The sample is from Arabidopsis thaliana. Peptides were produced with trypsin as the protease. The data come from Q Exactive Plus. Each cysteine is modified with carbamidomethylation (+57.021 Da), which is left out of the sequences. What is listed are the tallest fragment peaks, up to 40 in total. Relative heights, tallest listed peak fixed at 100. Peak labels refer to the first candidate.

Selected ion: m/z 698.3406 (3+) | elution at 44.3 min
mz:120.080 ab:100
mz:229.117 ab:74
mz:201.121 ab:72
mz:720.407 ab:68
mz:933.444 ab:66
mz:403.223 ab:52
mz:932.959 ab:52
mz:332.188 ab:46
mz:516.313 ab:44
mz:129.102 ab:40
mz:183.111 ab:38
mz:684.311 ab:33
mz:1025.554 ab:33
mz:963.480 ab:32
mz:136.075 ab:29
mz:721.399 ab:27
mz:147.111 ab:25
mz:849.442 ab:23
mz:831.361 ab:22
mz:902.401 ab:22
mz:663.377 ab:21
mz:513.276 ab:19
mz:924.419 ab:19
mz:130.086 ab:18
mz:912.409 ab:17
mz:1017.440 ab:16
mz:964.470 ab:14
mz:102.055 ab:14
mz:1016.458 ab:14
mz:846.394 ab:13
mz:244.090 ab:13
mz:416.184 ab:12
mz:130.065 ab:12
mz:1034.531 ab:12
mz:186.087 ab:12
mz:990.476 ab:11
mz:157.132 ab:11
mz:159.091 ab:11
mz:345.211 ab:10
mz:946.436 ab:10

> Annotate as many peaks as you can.
- y(1) +K, 147.11
- y(3) +GQ, 332.19
- y(4) +A, 403.22
- y(5) +L, 516.31
- y(6) +F, 663.38
- y(7) +G, 720.41
- y(8) +E, 849.44
- y(9) +N, 963.48
- y(10) +A, 1034.53
- y(16)^2+, 932.96
- y(17)^2+ +D, 990.48
- b(2) +ID, 229.12
- b(7), 912.41
- y(1)-H2O, 129.10
- y(1)-NH3, 130.09
- y(16)-NH3^2+, 924.42
- a(2), 201.12
- internal AN, 186.09
- internal NE, 244.09
- internal PDRWE, 684.31
- E immonium, 102.06
- F immonium, 120.08
- W immonium, 159.09

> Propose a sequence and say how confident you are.
IDPDRWEFANEGFLAGQK
Chance of being right: 99%

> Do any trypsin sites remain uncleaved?
1 left uncut: after R5.

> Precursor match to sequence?
We calculate m/z 698.3411, so the error is -0.7 ppm.